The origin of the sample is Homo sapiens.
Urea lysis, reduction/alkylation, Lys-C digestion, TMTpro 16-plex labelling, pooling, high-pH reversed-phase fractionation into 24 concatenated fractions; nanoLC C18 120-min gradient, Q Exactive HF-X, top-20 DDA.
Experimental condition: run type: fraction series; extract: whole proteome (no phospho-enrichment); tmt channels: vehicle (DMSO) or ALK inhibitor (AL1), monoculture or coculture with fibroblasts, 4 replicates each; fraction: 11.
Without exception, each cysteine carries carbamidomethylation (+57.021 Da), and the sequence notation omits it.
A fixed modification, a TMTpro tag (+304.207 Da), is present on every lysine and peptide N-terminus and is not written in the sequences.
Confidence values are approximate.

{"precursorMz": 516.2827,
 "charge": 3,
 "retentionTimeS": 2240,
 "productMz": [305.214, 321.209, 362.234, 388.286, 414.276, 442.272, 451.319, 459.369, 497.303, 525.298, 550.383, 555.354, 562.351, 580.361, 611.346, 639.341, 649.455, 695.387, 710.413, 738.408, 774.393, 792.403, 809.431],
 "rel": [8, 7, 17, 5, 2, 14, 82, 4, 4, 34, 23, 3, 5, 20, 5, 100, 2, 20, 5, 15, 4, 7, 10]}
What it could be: {"GYNVNDEK": "99%"}
PTMs: only the fixed ones
Elemental formula: C55[13C]14H109N13[15N]4O22
Error: -1.4 ppm
Bond coverage: 7 of 7
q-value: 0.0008
Protein match: Brain acid soluble protein 1 (BASP1, P80723)
Species: Homo sapiens
Residues whose order the peaks leave open: none
Assignments: b3 = 639.341, y1 = 451.319, b2 = 525.298, y2 = 580.361, y3 = 695.387, b1 = 362.234, b4 = 738.408, y4 = 809.431, tag ion = 305.214, y4-17 = 792.403, y2-18 = 562.351, a4 = 710.413, a3 = 611.346, a2 = 497.303